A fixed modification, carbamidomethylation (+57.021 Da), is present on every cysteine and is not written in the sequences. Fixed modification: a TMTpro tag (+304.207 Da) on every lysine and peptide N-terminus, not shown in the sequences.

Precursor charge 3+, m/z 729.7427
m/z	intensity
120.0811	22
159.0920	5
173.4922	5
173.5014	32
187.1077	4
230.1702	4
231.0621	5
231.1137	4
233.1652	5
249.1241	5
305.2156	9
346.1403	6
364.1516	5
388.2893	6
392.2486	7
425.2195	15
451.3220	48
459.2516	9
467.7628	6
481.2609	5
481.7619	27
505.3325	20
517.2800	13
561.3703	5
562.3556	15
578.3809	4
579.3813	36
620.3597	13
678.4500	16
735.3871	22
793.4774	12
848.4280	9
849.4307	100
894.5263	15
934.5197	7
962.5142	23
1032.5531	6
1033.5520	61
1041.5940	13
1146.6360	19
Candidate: SIN[Deamidated]DNIAIFTDVQK - 99%
Mods: deamidation on N3
Formula: C85[13C]14H161N19[15N]4O31
Theoretical neutral mass: 2186.2080 Da
Neutral mass: 2186.206 Da
Order not fixed by the main ion series: none
Interpreted peaks:
y1 +K 451.32
y2 +Q 579.38
y3 +V 678.45
y4 +D 793.48
y5 +T 894.53
y6 +F 1041.59
b1 +S 392.25
b2 +I 505.33
b3 +N[Deamidated] 620.36
b4 +D 735.39
b5 +N 849.43
b6 +I 962.51
b7 +A 1033.55
b8 +I 1146.64
y2-18 561.37
y2-17 562.36
a6 934.52
internal N[Deamidated]D 231.06
internal FT-18 231.11
internal FT 249.12
internal FTD-18 346.14
internal FTD 364.15
imm(F) 120.08
tag ion 305.22

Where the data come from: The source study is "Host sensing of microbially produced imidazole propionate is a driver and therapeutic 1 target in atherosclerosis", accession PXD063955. The sample originates from Mus musculus. Cells lysed in 2% SDS/TCEP buffer with protease and phosphatase inhibitors, boiled, clarified; protein digested and analysed by LC-MS/MS on an Orbitrap Fusion, likely isobaric-labelled multiplexes with peptide fractions. Enzyme: trypsin. Instrument and fragmentation method: Orbitrap Fusion, HCD.